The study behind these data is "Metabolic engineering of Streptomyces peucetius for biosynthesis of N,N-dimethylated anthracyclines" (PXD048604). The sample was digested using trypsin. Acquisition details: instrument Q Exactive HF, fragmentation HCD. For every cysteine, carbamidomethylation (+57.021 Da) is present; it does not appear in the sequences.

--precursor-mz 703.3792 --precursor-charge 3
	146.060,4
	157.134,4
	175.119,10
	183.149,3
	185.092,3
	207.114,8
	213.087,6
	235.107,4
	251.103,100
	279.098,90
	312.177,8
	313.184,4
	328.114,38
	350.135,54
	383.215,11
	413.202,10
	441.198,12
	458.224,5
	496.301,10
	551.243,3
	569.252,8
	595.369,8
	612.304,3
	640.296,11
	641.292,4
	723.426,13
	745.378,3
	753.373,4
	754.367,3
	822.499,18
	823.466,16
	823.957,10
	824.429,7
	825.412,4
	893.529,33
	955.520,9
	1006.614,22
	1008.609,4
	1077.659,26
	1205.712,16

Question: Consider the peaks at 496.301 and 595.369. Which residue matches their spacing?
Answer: Delta = 99.068; match: valine (V) (residue mass 99.068).

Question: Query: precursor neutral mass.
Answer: The value is 2107.116 Da, the product of (m/z − 1.00728) and 3.

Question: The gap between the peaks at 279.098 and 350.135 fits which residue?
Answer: Peak-to-peak difference 71.037; matches alanine (A), residue mass 71.037.

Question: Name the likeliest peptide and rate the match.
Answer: DYALPDDLQALAVQVLAHR (99%)

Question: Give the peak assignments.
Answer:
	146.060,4 ?
	157.134,4 ?
	175.119,10 y1+
	183.149,3 ?
	185.092,3 PD-CO internal
	207.114,8 YA-CO internal
	213.087,6 PD internal
	235.107,4 YA internal
	251.103,100 a2+
	279.098,90 b2+
	312.177,8 y2+
	313.184,4 ?
	328.114,38 PDD internal
	350.135,54 b3+
	383.215,11 y3+
	413.202,10 ?
	441.198,12 LPDD internal
	458.224,5 ?
	496.301,10 y4+
	551.243,3 ?
	569.252,8 ?
	595.369,8 y5+
	612.304,3 ?
	640.296,11 PDDLQA internal
	641.292,4 ?
	723.426,13 y6+
	745.378,3 ?
	753.373,4 ?
	754.367,3 ?
	822.499,18 y7+
	823.466,16 y15++
	823.957,10 ?
	824.429,7 ?
	825.412,4 ?
	893.529,33 y8+
	955.520,9 ?
	1006.614,22 y9+
	1008.609,4 ?
	1077.659,26 y10+
	1205.712,16 y11+

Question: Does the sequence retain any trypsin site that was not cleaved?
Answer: There are none.

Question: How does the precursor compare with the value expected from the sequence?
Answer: A theoretical m/z of 703.3760 puts the error at +4.5 ppm.

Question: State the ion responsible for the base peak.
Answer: m/z 251.103 corresponds to a2+, i.e. the first 2 residues (DY), charge 1+, minus CO.